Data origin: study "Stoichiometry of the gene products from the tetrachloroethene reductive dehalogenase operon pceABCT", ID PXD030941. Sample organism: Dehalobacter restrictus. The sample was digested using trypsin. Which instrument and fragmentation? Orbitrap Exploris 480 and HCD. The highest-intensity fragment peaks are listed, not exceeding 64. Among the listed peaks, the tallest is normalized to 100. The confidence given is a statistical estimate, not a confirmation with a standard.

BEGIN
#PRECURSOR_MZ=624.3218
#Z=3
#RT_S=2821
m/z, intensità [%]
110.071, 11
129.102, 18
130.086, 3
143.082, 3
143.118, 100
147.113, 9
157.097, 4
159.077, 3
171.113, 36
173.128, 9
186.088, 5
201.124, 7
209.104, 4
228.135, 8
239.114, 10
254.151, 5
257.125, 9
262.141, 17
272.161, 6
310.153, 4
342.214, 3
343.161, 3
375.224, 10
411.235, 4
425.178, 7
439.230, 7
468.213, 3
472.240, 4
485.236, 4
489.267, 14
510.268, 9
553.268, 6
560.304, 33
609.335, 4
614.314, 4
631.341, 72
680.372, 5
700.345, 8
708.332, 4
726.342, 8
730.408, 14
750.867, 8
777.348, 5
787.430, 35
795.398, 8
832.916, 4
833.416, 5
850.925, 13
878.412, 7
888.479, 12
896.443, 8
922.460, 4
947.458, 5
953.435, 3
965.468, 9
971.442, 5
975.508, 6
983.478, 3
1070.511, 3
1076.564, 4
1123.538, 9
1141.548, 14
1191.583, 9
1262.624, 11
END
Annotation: immonium H at 110.071, y1-H2O at 129.102, y1-NH3 at 130.086, internal AA at 143.082, a2 at 143.118, y1 at 147.113, internal GV at 157.097, internal TG at 159.077, b2 at 171.113, internal VT-CO at 173.128, internal AN at 186.088, internal VT at 201.124, internal HA at 209.104, internal NL at 228.135, internal TH at 239.114, b3-H2O at 254.151, internal AAN at 257.125, y2 at 262.141, b3 at 272.161, internal THA at 310.153, internal NLD at 343.161, y3 at 375.224, internal THAD at 425.178, internal TVTH at 439.230, y4-NH3 at 472.240, y4 at 489.267, y5 at 560.304, b6 at 609.335, y6-NH3 at 614.314, y6 at 631.341, b7 at 680.372, y14 2+ at 700.345, y7 at 730.408, y15 2+ at 750.867, y8 at 787.430, b8 at 795.398, y17 2+ at 850.925, y9 at 888.479, b9 at 896.443, b10-H2O at 965.468, y10 at 975.508, b10 at 983.478, y11 at 1076.564, b12-H2O at 1123.538, b12 at 1141.548, y12 at 1191.583, y13 at 1262.624
Possible peptides:
  AVTVTHADTSTGVAANLDK	0.99
Modified residues: none | Formula: C78H131N23O30 | Monoisotopic mass: 1869.9432 Da | Share of listed intensity explained: 88% | Bonds covered: 17 of 18 | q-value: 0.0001 | Source protein: Aminotransferase class V-fold PLP-dependent enzyme (GQ588_14475, A0A857DK66) | Position in protein: 131-149